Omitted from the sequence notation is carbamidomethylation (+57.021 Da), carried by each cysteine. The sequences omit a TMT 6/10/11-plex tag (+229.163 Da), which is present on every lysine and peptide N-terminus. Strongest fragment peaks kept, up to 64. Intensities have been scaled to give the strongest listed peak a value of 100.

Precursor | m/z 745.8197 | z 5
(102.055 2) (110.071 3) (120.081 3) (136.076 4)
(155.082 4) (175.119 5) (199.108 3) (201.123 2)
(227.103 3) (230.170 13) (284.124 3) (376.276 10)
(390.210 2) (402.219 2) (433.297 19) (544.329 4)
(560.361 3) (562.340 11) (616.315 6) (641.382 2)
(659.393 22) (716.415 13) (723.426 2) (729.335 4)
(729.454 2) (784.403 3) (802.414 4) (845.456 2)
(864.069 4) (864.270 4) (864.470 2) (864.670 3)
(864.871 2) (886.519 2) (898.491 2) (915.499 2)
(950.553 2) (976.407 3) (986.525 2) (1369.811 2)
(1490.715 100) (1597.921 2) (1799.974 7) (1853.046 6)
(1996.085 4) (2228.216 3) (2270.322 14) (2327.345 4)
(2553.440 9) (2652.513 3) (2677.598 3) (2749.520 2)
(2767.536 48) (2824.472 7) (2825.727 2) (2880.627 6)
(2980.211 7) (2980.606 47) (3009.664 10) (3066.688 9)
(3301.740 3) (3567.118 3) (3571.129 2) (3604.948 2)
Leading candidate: GDVDVSLPKVESDLKGPEVDIEGPEGK
Reliability: 99%
Modifications: only the fixed ones; Theoretical neutral mass: 3724.0594 Da; Precursor mass error: +0.7 ppm; Backbone bonds with an ion: 18 of 26; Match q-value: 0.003; Source protein: Neuroblast differentiation-associated protein AHNAK (AHNAK, Q09666); Position in protein: 4475-4501; Protein's organism: Homo sapiens; Precursor neutral mass: 3724.062 Da; Residues whose order the peaks leave open: G1-D2, V3-D4, V5-S6, P8-K9, V10-E11, S12-D13, L14-K15, P17-E18
Ion assignments: immonium E 102.055; internal-GP 155.082; internal-PE-28 199.108; internal-SL 201.123; internal-PE 227.103; whole tag 230.170; internal-GPE 284.124; y(1) 376.276; b(2) 402.219; y(2) 433.297; y(3)-18 544.329; y(3) 562.340; b(4) 616.315; y(4)-18 641.382; y(4) 659.393; y(5) 716.415; b(6)-18 784.403; b(6) 802.414; y(6) 845.456; y(13)-17^2 898.491; b(7) 915.499; b(9) 1369.811; b(11) 1597.921; b(13) 1799.974; b(15) 2270.322; b(16) 2327.345; b(18) 2553.440; b(19) 2652.513; b(20)-18 2749.520; b(20) 2767.536; b(21) 2880.627; b(22) 3009.664; b(23) 3066.688

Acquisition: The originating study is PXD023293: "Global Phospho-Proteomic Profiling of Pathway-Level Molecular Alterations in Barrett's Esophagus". The sample was obtained from Homo sapiens. Recorded for this sample: material: esophageal biopsy; multiplexed: Barrett's esophagus, paired adjacent normal and non-Barrett's control biopsies. The protease used was trypsin. Measurements were performed with Q Exactive HF-X as the instrument. Fragment m/z values are singly charged equivalents where a charge could be assigned, and as recorded otherwise.